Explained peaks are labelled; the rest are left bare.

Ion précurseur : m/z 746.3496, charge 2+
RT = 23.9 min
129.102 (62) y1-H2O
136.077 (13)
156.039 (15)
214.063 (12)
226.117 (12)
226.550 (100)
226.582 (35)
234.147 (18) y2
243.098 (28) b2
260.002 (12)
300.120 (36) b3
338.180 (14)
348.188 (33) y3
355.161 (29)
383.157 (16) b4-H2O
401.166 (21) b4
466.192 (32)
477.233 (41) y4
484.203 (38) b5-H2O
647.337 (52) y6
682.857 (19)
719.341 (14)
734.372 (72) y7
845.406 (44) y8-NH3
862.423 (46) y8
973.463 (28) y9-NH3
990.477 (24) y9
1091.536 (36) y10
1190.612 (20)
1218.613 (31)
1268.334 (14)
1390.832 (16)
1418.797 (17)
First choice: (+27.99)-VDGTTQQSGIENSK
Confidence: 0.90
Molecular formula: C59H98N18O27 | Monoisotopic mass: 1490.6849 Da | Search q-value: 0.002 | Observed mass: 1490.685 Da | Order not fixed by the main ion series: V1-D2, G9-I10, S13-K14

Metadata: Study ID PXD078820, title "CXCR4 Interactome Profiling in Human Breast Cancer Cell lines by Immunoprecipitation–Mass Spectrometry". Organism: Homo sapiens. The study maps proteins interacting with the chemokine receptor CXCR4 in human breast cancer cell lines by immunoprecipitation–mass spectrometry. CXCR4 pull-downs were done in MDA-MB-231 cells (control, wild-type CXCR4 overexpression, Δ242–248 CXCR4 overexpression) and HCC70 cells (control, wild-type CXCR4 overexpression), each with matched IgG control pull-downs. Conditions of this sample: material: breast cancer cells; treatment: IgG control immunoprecipitation. Proteins were subjected to digestion with trypsin. Spectra were recorded on Q Exactive HF using HCD fragmentation.